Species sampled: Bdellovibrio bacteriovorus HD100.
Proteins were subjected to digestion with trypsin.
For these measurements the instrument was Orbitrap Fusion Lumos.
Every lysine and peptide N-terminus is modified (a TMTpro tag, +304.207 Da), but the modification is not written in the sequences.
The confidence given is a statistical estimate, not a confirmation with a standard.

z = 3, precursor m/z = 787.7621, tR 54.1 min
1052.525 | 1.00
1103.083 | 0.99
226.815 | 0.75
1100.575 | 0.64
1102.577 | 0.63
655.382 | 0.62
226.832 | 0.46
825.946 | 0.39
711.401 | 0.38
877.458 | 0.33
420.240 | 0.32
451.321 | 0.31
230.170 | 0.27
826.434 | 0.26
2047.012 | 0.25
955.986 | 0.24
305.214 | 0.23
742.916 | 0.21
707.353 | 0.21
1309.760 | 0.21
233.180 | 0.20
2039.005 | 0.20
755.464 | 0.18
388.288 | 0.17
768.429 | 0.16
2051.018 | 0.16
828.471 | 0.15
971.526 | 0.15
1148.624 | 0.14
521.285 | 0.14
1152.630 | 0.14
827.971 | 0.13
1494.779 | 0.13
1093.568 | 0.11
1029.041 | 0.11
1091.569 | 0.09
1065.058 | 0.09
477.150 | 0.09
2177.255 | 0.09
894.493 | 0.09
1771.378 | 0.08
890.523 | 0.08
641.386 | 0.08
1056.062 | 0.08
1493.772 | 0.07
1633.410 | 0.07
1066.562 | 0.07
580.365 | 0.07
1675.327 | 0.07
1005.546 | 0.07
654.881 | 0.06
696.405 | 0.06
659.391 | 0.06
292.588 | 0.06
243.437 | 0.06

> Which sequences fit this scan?
DTGEGIKPEDMEK (99%)

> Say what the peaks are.
mz,ion
305.214,cleaved tag
420.240,b(1)
451.321,y(1)
521.285,b(2)
580.365,y(2)
655.382,b(7)++
707.353,b(4)
711.401,y(3)
742.916,y(7)++
768.429,b(9)++
825.946,b(10)++
826.434,y(4)
827.971,y(9)++
828.471,y(9)++ isotope
877.458,b(6)
955.986,b(12)++
971.526,y(12)++
1052.525,y(6)
1309.760,b(7)